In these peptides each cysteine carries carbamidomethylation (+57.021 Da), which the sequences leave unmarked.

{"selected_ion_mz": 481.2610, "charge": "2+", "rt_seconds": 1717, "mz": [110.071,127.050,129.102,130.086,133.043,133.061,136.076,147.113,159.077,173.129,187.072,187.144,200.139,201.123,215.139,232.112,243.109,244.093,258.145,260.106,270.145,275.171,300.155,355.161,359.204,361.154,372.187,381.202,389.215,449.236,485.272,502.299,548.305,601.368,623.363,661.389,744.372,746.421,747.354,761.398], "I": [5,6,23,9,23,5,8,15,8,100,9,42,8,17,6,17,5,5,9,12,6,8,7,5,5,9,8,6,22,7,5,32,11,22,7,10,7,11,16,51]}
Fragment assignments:
mz,ion
129.102,y1-18
130.086,y1-17
133.043,immonium C(cam)
147.113,y1
173.129,a2
201.123,b2
232.112,internal CV-28
243.109,internal NQ
258.145,y2-17
260.106,internal CV
275.171,y2
361.154,b3
372.187,y3-17
381.202,y6(2+)
389.215,y3
485.272,y4-17
502.299,y4
601.368,y5
744.372,y6-17
761.398,y6
Candidate: SLCVLNQK
ID confidence: high, 99%
Modified residues: only the fixed ones
Chemical formula: C40H72N12O13S
Precursor mass error: +1.2 ppm
Explained intensity: 68%
Backbone bonds with an ion: 6 of 7
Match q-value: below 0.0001
Observed mass: 960.507 Da
Stretches of unproven order: S1-L2

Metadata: Species listed for the study: Sulfurospirillum multivorans and Sulfurospirillum cavolei NBRC 109482. Conditions of this sample: material: cells; extract: crude extract, short SDS gel cleanup. Enzyme used for proteolysis: trypsin. Fragment spectra were generated by HCD and measured on Orbitrap Fusion.